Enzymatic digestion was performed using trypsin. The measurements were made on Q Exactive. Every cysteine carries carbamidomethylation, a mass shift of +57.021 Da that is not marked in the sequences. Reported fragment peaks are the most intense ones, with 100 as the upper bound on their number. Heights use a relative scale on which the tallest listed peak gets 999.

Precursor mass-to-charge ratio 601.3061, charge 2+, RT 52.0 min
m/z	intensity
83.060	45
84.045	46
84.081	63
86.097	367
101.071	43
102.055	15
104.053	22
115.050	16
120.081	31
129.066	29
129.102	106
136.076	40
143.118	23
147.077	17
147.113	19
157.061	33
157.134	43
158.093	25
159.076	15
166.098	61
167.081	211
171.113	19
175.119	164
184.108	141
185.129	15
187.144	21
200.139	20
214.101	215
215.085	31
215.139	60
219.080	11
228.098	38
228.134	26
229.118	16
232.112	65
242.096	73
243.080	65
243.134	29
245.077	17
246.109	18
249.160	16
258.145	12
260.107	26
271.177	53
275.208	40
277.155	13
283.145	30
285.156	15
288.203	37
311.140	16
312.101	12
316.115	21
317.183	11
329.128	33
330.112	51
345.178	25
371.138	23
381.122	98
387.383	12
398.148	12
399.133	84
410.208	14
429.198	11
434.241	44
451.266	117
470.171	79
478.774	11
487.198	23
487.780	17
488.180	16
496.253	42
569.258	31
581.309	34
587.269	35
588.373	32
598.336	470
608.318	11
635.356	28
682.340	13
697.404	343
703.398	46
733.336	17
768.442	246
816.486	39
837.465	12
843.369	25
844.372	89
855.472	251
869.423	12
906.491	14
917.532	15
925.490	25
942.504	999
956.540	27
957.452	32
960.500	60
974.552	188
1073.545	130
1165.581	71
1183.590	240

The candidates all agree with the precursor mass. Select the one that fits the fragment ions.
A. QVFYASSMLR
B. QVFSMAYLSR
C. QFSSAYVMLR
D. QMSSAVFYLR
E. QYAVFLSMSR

QMSSAVFYLR, candidate D.

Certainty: 0.99
Fragment annotation: 84.045: immonium Q-17, 86.097: immonium L/I, 101.071: a1, 104.053: immonium M, 120.081: immonium F, 136.076: immonium Y, 143.118: internal AV-28, 158.093: y1-17, 159.076: internal SA, 171.113: internal AV, 175.119: y1, 219.080: internal MS, 228.098: internal SSA-18, 232.112: a2, 242.096: b2-18, 243.080: b2-17, 246.109: internal SSA, 249.160: internal YL-28, 258.145: internal SAV, 260.107: b2, 271.177: y2-17, 277.155: internal YL, 283.145: internal FY-28, 288.203: y2, 311.140: internal FY, 329.128: b3-18, 330.112: b3-17, 345.178: internal SSAV, 410.208: internal VFY, 434.241: y3-17, 451.266: y3, 487.198: b5-18, 488.180: b5-17, 581.309: y4-17, 598.336: y4, 697.404: y5, 733.336: b7-18, 768.442: y6, 837.465: y7-18, 855.472: y7, 942.504: y8, 1073.545: y9